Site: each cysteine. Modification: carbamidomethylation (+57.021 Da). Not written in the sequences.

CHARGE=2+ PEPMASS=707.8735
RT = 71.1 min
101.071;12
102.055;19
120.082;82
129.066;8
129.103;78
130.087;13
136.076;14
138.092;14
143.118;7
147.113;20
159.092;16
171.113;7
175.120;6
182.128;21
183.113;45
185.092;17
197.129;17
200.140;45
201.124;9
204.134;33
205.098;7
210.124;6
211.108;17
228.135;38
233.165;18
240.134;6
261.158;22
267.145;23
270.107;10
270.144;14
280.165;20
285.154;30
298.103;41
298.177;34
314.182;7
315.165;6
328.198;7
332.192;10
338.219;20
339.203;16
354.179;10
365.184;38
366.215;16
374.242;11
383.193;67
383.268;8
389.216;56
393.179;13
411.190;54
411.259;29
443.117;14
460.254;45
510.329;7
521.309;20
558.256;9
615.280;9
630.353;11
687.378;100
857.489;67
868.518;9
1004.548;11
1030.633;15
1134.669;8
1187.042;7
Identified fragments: y1 at 147.113 | y2 at 204.134 | y3 at 332.192 | y4 at 389.216 | y5 at 460.254 | y7 at 630.353 | y8 at 687.378 | y10 at 857.489 | y11 at 1004.548 | b3 at 298.103 | b4 at 411.190 | b5 at 558.256 | b6 at 615.280 | y1-H2O at 129.103 | y1-NH3 at 130.087 | y3-H2O at 314.182 | y3-NH3 at 315.165 | b4-H2O at 393.179 | a3 at 270.107 | a4 at 383.193 | internal-AG at 129.066 | internal-GI-CO at 143.118 | internal-GI at 171.113 | internal-FG at 205.098 | imm(Q) at 101.071 | imm(E) at 102.055 | imm(F) at 120.082
Putative peptide: [-17.0265]-QGEIFGIGGLAGQGK 0.99
PTMs: cyclisation to pyroglutamate on the N-terminus | Formula: C63H99N17O20 | Theoretical neutral mass: 1413.7252 Da | Mass error: +5.1 ppm | Bonds covered: 11 of 14 | Precursor neutral mass: 1413.732 Da
Further peaks fit a co-eluting peptide: QVGVPSIIVFLNK (2+), giving b2 at 228.135 | y2 at 261.158 | b3 at 285.154 | y3 at 374.242 | y4 at 521.309 | y9 at 1030.633

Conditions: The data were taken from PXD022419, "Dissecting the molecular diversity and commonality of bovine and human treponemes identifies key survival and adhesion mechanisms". Recorded for this sample: material: cell pellet. Protease: trypsin. The instrument used was Q Exactive.